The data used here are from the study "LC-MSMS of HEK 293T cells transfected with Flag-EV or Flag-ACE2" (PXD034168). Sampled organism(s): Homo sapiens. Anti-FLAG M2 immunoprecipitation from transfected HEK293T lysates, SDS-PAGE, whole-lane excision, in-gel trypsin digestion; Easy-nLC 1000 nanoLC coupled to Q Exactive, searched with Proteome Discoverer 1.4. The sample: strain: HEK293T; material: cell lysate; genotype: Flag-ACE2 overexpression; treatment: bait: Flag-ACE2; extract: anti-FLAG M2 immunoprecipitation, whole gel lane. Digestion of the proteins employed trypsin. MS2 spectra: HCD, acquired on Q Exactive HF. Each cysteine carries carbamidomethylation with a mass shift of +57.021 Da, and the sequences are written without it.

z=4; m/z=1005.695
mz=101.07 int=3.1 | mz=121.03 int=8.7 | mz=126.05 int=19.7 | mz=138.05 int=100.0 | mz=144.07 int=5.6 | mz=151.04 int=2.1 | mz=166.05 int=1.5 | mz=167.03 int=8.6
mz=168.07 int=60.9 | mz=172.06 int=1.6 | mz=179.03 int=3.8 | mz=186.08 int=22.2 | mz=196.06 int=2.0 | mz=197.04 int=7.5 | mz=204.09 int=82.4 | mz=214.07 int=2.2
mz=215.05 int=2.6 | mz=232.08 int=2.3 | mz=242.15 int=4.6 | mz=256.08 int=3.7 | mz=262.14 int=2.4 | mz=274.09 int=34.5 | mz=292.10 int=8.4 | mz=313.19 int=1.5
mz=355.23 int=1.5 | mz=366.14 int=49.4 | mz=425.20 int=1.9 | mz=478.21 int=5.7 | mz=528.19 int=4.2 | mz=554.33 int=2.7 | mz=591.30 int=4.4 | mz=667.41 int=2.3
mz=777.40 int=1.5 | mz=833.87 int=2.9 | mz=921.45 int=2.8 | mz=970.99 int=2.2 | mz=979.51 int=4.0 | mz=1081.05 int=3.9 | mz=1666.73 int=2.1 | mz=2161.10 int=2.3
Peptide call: LQLQALQQNGSSVLSEDK carrying about 2061 Da of N-glycan of unsettled composition, taking the precursor as the M+1 isotope peak
Assignment confidence: 90%
Explained peaks:
101.07 Q immonium
138.05 HexNAc fragment
144.07 HexNAc fragment
168.07 HexNAc-2H2O
186.08 HexNAc-H2O
204.09 HexNAc
242.15 b2
262.14 y2
313.19 LQA internal
355.23 b3
366.14 HexHexNAc
478.21 y4
528.19 Hex2HexNAc
554.33 b5
591.30 y5
667.41 b6
777.40 y7
921.45 y9
979.51 Y0²⁺
1081.05 Y1²⁺
2161.10 Y1